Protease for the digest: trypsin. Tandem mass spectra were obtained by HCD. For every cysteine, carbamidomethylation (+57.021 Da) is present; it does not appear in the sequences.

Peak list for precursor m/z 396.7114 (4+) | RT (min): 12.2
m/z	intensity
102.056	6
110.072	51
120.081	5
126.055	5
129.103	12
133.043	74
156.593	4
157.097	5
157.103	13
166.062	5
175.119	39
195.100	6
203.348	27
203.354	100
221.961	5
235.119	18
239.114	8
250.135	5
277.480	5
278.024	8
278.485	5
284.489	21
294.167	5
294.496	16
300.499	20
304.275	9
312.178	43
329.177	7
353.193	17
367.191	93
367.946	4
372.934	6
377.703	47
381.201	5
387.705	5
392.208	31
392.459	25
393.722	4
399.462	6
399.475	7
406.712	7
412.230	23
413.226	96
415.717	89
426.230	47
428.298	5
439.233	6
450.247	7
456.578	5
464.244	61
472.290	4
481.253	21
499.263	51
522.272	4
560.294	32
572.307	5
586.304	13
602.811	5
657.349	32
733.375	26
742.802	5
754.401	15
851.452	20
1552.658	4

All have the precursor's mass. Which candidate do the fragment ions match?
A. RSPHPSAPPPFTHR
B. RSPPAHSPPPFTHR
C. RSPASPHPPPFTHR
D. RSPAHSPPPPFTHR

The answer is C. Counting the matched b and y ions gives 18 for A, 18 for B, 21 for C and 19 for D.

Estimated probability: 99%
Assignments: 413.226 (y3); 367.191 (b7²⁺); 415.717 (b8²⁺); 464.244 (b9²⁺); 499.263 (b5); 110.072 (H immonium); 426.230 (y7²⁺); 377.703 (y6²⁺); 312.178 (y2); 175.119 (y1); 657.349 (y5); 560.294 (y4); 392.208 (precursor-H2O⁴⁺); 733.375 (b7); 392.459 (precursor-H2O⁴⁺+i); 412.230 (b4); 284.489 (y7³⁺); 481.253 (b5-H2O); 851.452 (y7); 235.119 (PH internal); 754.401 (y6); 586.304 (b11²⁺); 239.114 (TH internal); 329.177 (y5²⁺); 406.712 (b8-H2O²⁺); 439.233 (PPPF internal); 294.167 (y2-H2O); 120.081 (F immonium); 250.135 (b5²⁺); 277.480 (b8³⁺); 156.593 (y2²⁺)